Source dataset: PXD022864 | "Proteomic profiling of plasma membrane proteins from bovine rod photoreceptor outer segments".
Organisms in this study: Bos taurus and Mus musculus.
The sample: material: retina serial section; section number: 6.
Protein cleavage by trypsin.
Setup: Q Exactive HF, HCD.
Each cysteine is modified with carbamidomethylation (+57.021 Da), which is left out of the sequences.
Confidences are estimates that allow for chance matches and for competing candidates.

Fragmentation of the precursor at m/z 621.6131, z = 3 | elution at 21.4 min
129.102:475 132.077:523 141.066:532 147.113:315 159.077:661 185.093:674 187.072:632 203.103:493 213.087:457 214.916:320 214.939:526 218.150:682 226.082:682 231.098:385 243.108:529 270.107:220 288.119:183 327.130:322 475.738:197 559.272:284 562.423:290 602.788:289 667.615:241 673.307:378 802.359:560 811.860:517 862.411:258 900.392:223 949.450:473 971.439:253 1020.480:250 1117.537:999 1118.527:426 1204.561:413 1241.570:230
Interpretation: GETENQSPASEEEKEAK
Estimated confidence: 0.99
Not ruled out: none found
Mods: none
Chemical formula: C74H119N21O35
Precursor mass error: -0.1 ppm
Matched intensity: 41%
Cleavages seen: 9 of 16
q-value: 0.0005
From protein: Non-histone chromosomal protein HMG-14 (Hmgn1, P18608)
Location: 78-94
Organism: Mus musculus
Observed mass: 1861.817 Da
Termini: one end was not made by the enzyme
Order not shown by the fragments: G1-E2, E4-Q6, E11-E15
Assigned peaks: 1117.537 is y10; 218.150 is y2; 159.077 is a2; 187.072 is b2; 129.102 is y1-18; 949.450 is y8; 1204.561 is y11; 147.113 is y1; 602.788 is y11^2+; 559.272 is y10^2+; 862.411 is y7; 1020.480 is y9; 270.107 is b3-18; 288.119 is b3